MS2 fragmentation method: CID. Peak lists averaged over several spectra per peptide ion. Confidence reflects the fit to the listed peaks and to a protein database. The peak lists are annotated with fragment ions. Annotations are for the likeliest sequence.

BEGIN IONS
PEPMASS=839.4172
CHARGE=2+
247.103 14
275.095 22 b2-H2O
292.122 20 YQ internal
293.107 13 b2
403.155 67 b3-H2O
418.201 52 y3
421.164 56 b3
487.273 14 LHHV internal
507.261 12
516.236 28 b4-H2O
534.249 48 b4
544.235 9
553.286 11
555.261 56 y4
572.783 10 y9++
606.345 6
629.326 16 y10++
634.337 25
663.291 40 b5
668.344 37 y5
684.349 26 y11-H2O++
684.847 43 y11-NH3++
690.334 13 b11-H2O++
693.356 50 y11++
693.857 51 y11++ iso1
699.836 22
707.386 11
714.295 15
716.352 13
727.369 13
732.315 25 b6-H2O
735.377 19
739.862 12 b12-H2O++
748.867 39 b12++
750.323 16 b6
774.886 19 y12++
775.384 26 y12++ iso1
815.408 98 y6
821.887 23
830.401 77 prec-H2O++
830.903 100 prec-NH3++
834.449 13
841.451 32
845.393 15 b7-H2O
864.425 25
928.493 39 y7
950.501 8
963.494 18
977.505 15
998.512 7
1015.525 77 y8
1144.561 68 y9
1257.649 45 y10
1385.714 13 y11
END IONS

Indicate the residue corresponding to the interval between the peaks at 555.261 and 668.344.
Between the peaks lies a gap of 113.083, matching leucine or isoleucine (L/I), for which the residue mass is 113.084.

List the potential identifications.
- EYQLESIFLHHVY [firm]

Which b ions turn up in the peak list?
b2, b3, b4, b5, b6 and b12.

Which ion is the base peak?
The ion prec-NH3++ gives the peak at m/z 830.903; it corresponds to the whole peptide after loss of ammonia.